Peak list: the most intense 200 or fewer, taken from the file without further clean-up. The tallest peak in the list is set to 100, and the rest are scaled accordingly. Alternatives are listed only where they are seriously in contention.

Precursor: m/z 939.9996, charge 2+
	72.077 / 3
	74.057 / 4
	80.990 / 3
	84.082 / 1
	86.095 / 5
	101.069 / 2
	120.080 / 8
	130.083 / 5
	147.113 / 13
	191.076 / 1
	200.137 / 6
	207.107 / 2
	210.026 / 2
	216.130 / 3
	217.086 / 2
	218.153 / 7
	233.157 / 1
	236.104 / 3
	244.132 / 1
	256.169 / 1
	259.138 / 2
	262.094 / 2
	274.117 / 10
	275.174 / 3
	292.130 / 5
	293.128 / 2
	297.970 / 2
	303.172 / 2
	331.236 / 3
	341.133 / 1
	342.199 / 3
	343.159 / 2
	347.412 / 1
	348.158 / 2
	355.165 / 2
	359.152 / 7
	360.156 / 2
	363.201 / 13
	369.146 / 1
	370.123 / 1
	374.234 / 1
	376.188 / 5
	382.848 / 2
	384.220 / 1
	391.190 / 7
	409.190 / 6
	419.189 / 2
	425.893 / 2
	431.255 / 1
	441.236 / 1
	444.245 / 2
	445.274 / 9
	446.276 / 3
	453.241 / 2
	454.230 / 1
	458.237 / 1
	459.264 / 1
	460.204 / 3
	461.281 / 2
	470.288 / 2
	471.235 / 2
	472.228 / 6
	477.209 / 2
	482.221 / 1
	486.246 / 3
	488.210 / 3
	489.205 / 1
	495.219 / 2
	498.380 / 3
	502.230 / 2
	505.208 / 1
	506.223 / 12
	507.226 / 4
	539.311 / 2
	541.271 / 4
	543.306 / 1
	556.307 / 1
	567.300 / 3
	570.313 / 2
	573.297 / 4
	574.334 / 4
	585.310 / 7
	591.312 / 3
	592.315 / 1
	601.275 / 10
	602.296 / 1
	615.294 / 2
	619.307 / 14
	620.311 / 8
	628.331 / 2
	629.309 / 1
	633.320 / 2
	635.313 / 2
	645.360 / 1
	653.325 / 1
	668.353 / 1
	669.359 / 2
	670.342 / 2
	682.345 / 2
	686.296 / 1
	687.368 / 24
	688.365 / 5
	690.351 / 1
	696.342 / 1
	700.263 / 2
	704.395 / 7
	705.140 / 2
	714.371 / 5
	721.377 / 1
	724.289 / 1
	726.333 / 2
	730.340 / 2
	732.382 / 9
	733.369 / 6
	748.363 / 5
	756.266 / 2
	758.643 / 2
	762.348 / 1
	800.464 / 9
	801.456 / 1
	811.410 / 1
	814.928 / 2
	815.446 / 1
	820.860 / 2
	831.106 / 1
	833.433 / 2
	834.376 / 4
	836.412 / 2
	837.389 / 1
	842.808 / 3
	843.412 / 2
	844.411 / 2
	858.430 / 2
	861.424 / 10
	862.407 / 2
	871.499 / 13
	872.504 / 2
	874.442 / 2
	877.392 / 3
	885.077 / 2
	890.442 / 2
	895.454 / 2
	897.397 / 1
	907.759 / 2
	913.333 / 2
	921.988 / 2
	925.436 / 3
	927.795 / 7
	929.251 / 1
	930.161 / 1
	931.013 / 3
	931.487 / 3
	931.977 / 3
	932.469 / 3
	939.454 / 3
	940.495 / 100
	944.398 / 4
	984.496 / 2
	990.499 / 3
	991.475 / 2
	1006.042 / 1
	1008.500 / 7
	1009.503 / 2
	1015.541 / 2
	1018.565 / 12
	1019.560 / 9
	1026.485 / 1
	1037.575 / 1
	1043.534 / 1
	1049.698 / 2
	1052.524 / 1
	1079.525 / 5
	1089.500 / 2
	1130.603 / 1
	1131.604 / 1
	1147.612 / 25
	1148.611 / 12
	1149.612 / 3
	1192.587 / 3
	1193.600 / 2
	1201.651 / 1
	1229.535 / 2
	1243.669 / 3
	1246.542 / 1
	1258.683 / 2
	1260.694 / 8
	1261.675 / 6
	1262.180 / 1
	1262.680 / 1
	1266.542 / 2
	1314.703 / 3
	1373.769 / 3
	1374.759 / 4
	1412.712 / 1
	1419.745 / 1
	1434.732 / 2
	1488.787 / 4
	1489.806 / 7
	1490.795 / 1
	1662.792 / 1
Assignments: 147.11 y1 | 218.15 y2 | 331.24 y3 | 445.27 y4 | 687.37 y6 | 800.46 y7 | 871.50 y8 | 1018.57 y9 | 1147.61 y10 | 1260.69 y11 | 1373.77 y12 | 1488.79 y13 | 292.13 b3 | 391.19 b4 | 506.22 b5 | 619.31 b6 | 732.38 b7 | 861.42 b8 | 1008.50 b9 | 1079.53 b10 | 1434.73 b13 | 200.14 y2-H2O | 556.31 y5-NH3 | 670.34 y6-NH3 | 1243.67 y11-NH3 | 274.12 b3-H2O | 488.21 b5-H2O | 714.37 b7-H2O | 843.41 b8-H2O | 990.50 b9-H2O | 363.20 a4 | 591.31 a6 | 704.40 a7 | 833.43 a8 | 931.01 parent-H2O^2 | 931.49 parent-NH3^2 | 342.20 DLI internal | 359.15 SGVD internal | 84.08 immonium K-NH3 | 86.10 immonium L/I | 120.08 immonium F | 360.16 SGVD internal iso1 | 446.28 y4 iso1 | 507.23 b5 iso1 | 592.32 a6 iso1 | 620.31 b6 iso1 | 688.37 y6 iso1 | 844.41 b8-H2O iso1 | 872.50 y8 iso1 | 1009.50 b9 iso1 | 1019.56 y9 iso1 | 1148.61 y10 iso1 | 1149.61 y10 iso2
Sequences that fit: {"FSGVDLIEFALNQNLAK": "high"}
Elemental formula: C86H135N21O26
Theoretical neutral mass: 1877.9887 Da
Error: -2.2 ppm
Share of listed intensity explained: 45%
Bond coverage: 13 of 16
From protein: A-type ATP synthase subunit C (atpC, I3R1C9)
Location: 60-76
Observed mass: 1877.985 Da

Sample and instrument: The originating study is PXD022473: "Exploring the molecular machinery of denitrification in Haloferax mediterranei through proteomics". Sample origin: Haloferax mediterranei ATCC 33500. Experimental condition: strain: R-4 (ATCC 33500); material: membrane fraction (detergent micelles); genotype: wild type; treatment: anaerobic with 50 mM nitrate (denitrifying); time: 6 days anaerobic incubation; medium: 20% salt water with 0.5% yeast extract; extract: Triton X-100 solubilised membrane proteins; method: reversed-phase peptide LC, positive ESI QTOF, Auto MS/MS. Protein cleavage by trypsin. How were the ions fragmented? By CID.